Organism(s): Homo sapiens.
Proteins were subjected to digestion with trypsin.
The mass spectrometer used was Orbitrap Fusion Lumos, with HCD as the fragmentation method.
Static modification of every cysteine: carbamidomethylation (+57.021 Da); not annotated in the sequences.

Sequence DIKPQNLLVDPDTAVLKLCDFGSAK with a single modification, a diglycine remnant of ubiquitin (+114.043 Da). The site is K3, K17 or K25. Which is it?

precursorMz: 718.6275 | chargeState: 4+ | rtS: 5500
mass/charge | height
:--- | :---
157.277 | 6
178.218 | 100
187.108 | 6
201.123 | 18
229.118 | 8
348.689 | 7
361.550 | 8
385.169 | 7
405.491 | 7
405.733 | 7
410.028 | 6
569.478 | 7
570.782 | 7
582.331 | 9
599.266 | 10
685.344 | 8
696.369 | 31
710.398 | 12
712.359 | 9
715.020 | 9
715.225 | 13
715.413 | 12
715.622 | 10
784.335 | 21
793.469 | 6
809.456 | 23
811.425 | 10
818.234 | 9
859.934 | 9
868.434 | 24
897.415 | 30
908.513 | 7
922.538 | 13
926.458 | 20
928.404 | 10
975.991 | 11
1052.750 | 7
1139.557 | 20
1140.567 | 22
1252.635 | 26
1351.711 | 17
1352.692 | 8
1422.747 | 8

Assigned site K17: DIKPQNLLVDPDTAVLK(gg)LCDFGSAK. Fits K17, not K25: y7 at 784.335 and y8 at 897.415. Localization to K17 is in line with b7 at 809.456, y15^2 at 868.434 and y10 at 1252.635; localization to K3 is not.

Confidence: very high
Fragment assignments: b6 = 696.369 | y8 = 897.415 | y10 = 1252.635 | y15^2 = 868.434 | b7 = 809.456 | y9 isotope = 1140.567 | y7 = 784.335 | y9 = 1139.557 | a2 = 201.123 | y11 = 1351.711 | b8 = 922.538 | b5 = 582.331 | y15-NH3^2 = 859.934 | y12 = 1422.747 | b2 = 229.118 | b6^2 = 348.689